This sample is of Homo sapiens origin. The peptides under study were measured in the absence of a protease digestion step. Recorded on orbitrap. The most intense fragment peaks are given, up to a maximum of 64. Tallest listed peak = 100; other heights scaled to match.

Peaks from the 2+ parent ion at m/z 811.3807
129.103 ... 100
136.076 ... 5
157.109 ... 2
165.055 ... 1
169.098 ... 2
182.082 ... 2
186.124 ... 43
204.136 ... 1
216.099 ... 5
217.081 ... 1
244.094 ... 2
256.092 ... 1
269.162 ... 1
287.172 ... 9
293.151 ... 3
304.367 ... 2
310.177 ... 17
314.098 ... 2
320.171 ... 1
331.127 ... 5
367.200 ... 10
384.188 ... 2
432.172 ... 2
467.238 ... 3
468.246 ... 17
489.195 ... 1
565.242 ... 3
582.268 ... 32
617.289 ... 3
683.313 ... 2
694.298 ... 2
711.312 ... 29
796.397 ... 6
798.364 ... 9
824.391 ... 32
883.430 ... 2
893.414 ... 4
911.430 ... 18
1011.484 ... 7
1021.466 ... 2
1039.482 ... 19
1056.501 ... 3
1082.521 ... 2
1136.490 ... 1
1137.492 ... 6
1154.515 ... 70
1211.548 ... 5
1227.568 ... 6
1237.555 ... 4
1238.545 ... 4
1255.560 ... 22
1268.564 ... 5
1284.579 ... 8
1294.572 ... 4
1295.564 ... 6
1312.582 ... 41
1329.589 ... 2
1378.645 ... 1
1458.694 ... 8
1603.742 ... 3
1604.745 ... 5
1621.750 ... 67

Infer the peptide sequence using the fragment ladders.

Precursor neutral mass is 1620.747 Da (m/z 811.3807, charge state 2+).

In the y series, reading runs from the C-terminus and begins at water plus a proton (19.018):
y1 182.082: +163.064 = Y
y2 310.177: +128.095 = K
y3 367.200: +57.023 = G
y4 468.246: +101.046 = T
y? 798.364: +330.118 = a gap, not read here
From the final y ion to the whole peptide (MH+): 823.39 = a gap, not read here

b ions read from the N-terminal end; the starting point is a proton (1.007):
b2 320.171: +319.164 = tentatively R + Y, order unknown
b3 467.238: +147.067 = F
b4 582.268: +115.030 = D
b5 711.312: +129.044 = E
b6 824.391: +113.079 = L/I
b7 911.430: +87.039 = S
b8 1039.482: +128.052 = Q
b9 1154.515: +115.033 = D
b10 1255.560: +101.045 = T
b11 1312.582: +57.022 = G
Taking water and the last b ion from MH+ leaves 291.16 = tentatively K + Y, order unknown

The steps fix [319.164]FDELSQDTGKY, where a mass stands for residues that they leave open. L is written for L/I.

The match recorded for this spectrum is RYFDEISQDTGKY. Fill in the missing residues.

- RY: calculated 319.164, observed 319.164
Peptide mass: 1620.742 Da (calculated).

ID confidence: 99%
Peak annotations: 136.076 [immonium Y]; 182.082 [y1]; 186.124 [int. GK]; 216.099 [int. SQ]; 217.081 [int. DT]; 244.094 [int. QD]; 269.162 [int. TGK-H2O]; 287.172 [int. TGK]; 293.151 [y2-NH3]; 310.177 [y2]; 320.171 [b2]; 331.127 [int. SQD]; 367.200 [y3]; 432.172 [int. SQDT]; 467.238 [b3]; 468.246 [y4]; 565.242 [b4-NH3]; 582.268 [b4]; 683.313 [a5]; 711.312 [b5]; 796.397 [a6]; 798.364 [y7]; 824.391 [b6]; 883.430 [a7]; 893.414 [b7-H2O]; 911.430 [b7]; 1021.466 [b8-H2O]; 1039.482 [b8]; 1137.492 [b9-NH3]; 1154.515 [b9]; 1227.568 [a10]; 1237.555 [b10-H2O]; 1238.545 [b10-NH3]; 1255.560 [b10]; 1284.579 [y11-H2O]; 1294.572 [b11-H2O]; 1295.564 [b11-NH3]; 1312.582 [b11]; 1621.750 [precursor]